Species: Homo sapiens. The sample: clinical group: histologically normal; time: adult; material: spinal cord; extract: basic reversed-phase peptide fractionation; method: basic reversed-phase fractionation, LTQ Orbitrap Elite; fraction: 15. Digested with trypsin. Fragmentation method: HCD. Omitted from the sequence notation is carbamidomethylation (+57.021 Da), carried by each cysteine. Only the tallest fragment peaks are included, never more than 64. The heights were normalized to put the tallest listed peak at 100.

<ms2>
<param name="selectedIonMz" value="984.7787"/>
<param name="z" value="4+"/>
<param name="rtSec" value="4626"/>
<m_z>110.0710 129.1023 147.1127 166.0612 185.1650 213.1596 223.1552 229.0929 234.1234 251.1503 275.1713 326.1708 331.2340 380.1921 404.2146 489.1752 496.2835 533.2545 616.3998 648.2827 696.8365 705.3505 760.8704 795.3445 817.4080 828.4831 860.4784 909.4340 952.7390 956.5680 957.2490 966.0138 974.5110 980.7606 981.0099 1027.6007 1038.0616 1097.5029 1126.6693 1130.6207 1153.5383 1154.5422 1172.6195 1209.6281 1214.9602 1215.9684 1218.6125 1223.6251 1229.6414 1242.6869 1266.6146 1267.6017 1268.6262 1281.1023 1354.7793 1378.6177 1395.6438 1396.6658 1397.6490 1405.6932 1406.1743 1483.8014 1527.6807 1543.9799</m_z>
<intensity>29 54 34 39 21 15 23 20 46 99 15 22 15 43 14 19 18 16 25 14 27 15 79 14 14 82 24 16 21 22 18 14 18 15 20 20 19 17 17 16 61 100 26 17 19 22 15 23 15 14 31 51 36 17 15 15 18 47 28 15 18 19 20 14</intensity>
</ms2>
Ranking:
1) IHEEEVRELQEQLARQQVHVELDVAKPDLTAALK via the M+1 peak, probability 0.70
2) IHEEEVRELQEQLARQ[Deamidated]QVHVELDVAKPDLTAALK, probability 0.10
3) IHEEEVRELQEQLARQQ[Deamidated]VHVELDVAKPDLTAALK, probability 0.10
Protein match: Glial fibrillary acidic protein (GFAP, P14136); Location: 203-236
Fragment annotation, taking the likeliest candidate: y1 at 147.11, y3 at 331.23, y6 at 616.40, y8 at 828.48, y9 at 956.57, y10 at 1027.60, y11 at 1126.67, y13 at 1354.78, y14 at 1483.80, y16(2+) at 860.48, y19(2+) at 1038.06, b2 at 251.15, b3 at 380.19, b11(2+) at 696.84, b12(2+) at 760.87, b13(2+) at 817.41, y1-H2O at 129.10, a2 at 223.16, internal-PDL at 326.17, H immonium at 110.07